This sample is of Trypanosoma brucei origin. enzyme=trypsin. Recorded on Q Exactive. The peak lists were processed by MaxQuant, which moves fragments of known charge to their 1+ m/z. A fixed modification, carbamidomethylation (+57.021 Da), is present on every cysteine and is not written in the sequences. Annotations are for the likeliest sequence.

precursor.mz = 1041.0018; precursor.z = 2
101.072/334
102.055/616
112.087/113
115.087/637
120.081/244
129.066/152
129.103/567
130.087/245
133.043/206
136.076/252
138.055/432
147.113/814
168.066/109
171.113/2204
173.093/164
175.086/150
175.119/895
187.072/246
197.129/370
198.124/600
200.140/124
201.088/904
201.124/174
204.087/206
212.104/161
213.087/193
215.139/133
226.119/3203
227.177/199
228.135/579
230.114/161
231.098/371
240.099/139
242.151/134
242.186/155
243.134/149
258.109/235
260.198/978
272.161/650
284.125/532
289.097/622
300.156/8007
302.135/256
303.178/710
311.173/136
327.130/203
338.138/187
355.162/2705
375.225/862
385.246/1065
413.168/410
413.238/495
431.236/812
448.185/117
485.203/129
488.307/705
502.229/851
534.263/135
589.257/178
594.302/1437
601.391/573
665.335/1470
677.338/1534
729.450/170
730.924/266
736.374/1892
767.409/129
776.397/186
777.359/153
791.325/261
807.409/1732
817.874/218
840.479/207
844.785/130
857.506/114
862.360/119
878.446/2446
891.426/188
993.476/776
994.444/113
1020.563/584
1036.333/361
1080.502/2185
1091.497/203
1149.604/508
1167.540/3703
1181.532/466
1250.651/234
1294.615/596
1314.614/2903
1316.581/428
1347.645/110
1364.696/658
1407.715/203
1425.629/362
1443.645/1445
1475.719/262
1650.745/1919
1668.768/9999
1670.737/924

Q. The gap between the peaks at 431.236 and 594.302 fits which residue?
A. Gap: 163.066 | Match: tyrosine (Y) | Residue mass: 163.063

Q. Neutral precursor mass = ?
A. Applying (m/z − 1.00728) × 2 yields 2079.989 Da.

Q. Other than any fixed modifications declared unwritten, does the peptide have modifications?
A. No modifications to list.

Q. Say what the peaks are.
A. 175.12 (y1); 303.18 (y2); 431.24 (y3); 594.30 (y4); 665.34 (y5); 736.37 (y6); 807.41 (y7); 878.45 (y8); 993.48 (y9); 1080.50 (y10); 1167.54 (y11); 1314.61 (y12); 1443.65 (y13); 1668.77 (y15); 891.43 (y16^2); 171.11 (b2); 300.16 (b3); 413.24 (b4); 1650.75 (b16); 1425.63 (y13-H2O); 777.36 (y14-H2O^2); 272.16 (a3); 385.25 (a4); 187.07 (internal GE); 198.12 (internal PQ-CO); 215.14 (internal EI-CO); 226.12 (internal PQ); 230.11 (internal QE-CO); 240.10 (internal QE-H2O); 243.13 (internal EI); 258.11 (internal QE); 355.16 (internal PQE); 502.23 (internal PQEF); 101.07 (imm(Q)); 102.06 (imm(E)); 112.09 (imm(R-NH3)); 120.08 (imm(F)); 136.08 (imm(Y))

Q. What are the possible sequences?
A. LGEIPQEFSSDAAAAYQQR (confident, 99%)